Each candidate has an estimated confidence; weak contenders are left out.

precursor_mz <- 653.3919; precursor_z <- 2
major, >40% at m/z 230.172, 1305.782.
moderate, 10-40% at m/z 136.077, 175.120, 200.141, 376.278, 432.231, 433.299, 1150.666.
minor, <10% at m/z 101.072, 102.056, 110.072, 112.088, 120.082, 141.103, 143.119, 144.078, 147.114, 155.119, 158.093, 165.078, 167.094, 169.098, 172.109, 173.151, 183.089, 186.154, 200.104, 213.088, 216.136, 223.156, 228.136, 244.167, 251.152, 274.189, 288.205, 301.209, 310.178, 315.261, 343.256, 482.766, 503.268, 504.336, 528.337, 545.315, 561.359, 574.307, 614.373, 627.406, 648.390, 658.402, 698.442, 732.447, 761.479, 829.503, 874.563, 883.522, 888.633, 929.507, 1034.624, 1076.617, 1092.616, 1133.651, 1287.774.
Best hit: (+229.16)-SDLISQGK(+229.16) (confidence 0.99)
Modifications: a TMT 6/10/11-plex tag on the N-terminus and a TMT 6/10/11-plex tag on K8
Mass error: -1.0 ppm
Cleavages seen: 6 of 7
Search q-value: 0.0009
From protein: Phosphoglycerate kinase (pgk, Q0KE56)
Species: Cupriavidus necator
Specificity: one end was not made by the enzyme
Residues whose order the peaks leave open: S1-D2
Peaks accounted for: 101.072 imm(Q), 230.172 whole tag, 376.278 y1, 432.231 b2, 433.299 y2, 545.315 b3, 561.359 y3, 648.390 y4, 658.402 b4, 761.479 y5, 874.563 y6, 1305.782 prec

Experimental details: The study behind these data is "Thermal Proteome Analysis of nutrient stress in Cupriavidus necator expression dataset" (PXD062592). The sample was sourced from Cupriavidus necator H16. Sample details: strain: H16; material: cells. Protease: trypsin. Mass spectrometer used: Q Exactive. Note that fragments of known charge are reported as if singly charged.